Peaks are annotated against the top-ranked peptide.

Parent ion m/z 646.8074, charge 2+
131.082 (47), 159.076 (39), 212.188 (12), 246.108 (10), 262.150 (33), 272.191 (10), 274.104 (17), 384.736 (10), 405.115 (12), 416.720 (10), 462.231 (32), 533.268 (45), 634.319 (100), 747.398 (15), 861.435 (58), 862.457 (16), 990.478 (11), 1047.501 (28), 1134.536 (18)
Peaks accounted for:
  990.48 y8
  1047.50 y9 +G
  1134.54 y10 +S
  159.08 b2 +SA
  246.11 b3 +S
  131.08 a2
Top candidate: SASGHFETAVMR
Confidence: 0.90
Modified residues: none
Explained intensity: 29%
Backbone bonds with an ion: 3 of 11
Observed mass: 1291.600 Da
Stretches of unproven order: S1-A2, H5-R12

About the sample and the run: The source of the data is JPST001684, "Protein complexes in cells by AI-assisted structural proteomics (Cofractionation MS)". Sampled organism(s): Bacillus subtilis subsp. subtilis str. 168. Recorded for this sample: strain: 168. Digest: trypsin. Instrument used: Q Exactive.